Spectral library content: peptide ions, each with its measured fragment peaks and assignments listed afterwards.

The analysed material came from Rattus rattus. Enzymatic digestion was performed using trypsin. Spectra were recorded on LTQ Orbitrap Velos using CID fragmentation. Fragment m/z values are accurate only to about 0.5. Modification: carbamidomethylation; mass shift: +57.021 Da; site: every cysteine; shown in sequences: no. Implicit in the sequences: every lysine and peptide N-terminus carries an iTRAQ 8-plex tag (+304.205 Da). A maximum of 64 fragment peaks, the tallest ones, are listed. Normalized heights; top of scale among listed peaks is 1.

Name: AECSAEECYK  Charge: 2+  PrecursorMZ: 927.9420
1550.6 1.00
1551.7 0.97
1636.6 0.59
1552.7 0.49
1637.6 0.42
1081.6 0.39 [b7]
505.3 0.37 [b2]
952.5 0.29 [b6]
1479.6 0.29 [y9]
376.4 0.28 [b1]
882.8 0.23
1404.7 0.22 [b9]
903.6 0.21 [y4]
1710.7 0.20
864.4 0.19
774.5 0.19 [y3]
1634.7 0.18
1638.8 0.18
1190.7 0.18 [y7]
1635.8 0.18
451.4 0.17 [y1]
1241.6 0.16 [b8]
1351.7 0.16
1103.7 0.16 [y6]
665.4 0.15 [b3]
953.5 0.15 [b6 iso1]
506.2 0.15 [b2 iso1]
1480.7 0.15 [y9 iso1]
1350.6 0.15 [y8]
1352.6 0.14
823.6 0.14 [b5]
752.5 0.14 [b4]
1422.6 0.14
1242.5 0.13 [b8 iso1]
734.5 0.13 [b4-H2O]
1032.5 0.13 [y5]
1532.8 0.13
885.5 0.12 [y4-H2O]
1632.7 0.12
1712.2 0.12
1690.8 0.12
1709.9 0.12
1533.7 0.11
904.4 0.11 [y4 iso1]
892.6 0.11
1386.7 0.11 [b9-H2O]
666.5 0.10
1405.6 0.10 [b9 iso1]
1695.7 0.10
806.5 0.10
1481.6 0.10
805.5 0.10 [b5-H2O]
305.3 0.10
793.6 0.09
795.6 0.09
1421.7 0.09
811.8 0.09
1333.6 0.09 [y8-NH3]
1712.9 0.09
855.5 0.09
1387.6 0.08 [b9-H2O iso1]
637.4 0.08 [a3]
1191.7 0.08 [y7 iso1]
1714.8 0.08
Estimated probability: 99%

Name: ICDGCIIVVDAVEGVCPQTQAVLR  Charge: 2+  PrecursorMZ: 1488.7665
1527.8 1.00 [y14]
1528.8 0.71 [y14 iso1]
1228.7 0.70 [y11]
1642.8 0.69 [y15]
1741.9 0.62 [y16]
1449.7 0.59 [b10]
693.4 0.52 [b3]
1235.7 0.52 [b8]
1072.6 0.49 [y9]
1136.6 0.48 [b7]
1841.0 0.43 [y17]
1643.8 0.42 [y15 iso1]
1357.7 0.42 [y12]
1842.0 0.35 [y17 iso1]
1023.6 0.34 [b6]
1742.9 0.34 [y16 iso1]
1748.9 0.31 [b13]
1229.7 0.30 [y11 iso1]
912.6 0.30 [y8]
1450.7 0.29 [b10 iso1]
910.6 0.26 [b5]
1073.6 0.26 [y9 iso1]
1334.7 0.25 [b9]
1905.1 0.24 [b15]
1954.8 0.24
1358.7 0.21 [y12 iso1]
1137.6 0.20 [b7 iso1]
1749.9 0.19 [b13 iso1]
1529.9 0.19
1456.8 0.18 [y13]
1236.7 0.18 [b8 iso1]
1619.8 0.17 [b12]
1953.8 0.16
1906.0 0.14 [b15 iso1]
1644.8 0.14
1520.8 0.13 [b11]
1457.8 0.12 [y13 iso1]
1335.7 0.12 [b9 iso1]
913.7 0.11 [y8 iso1]
694.4 0.11 [b3 iso1]
1620.9 0.10 [b12 iso1]
932.6 0.10
1339.7 0.10 [y12-H2O]
1024.6 0.10 [b6 iso1]
1743.9 0.09
1843.0 0.08
911.5 0.07 [b5 iso1]
995.5 0.07 [a6]
882.5 0.07 [a5]
418.4 0.07 [b1]
1451.8 0.07
1906.9 0.07
1340.8 0.07
819.6 0.07
1750.9 0.06
1806.0 0.06 [b14]
750.4 0.06 [b4]
1230.7 0.05
1055.7 0.05 [y9-NH3]
1171.6 0.05 [y10]
692.5 0.05
1521.7 0.05 [b11 iso1]
1621.8 0.05
1807.0 0.05 [b14 iso1]
Estimated probability: 99%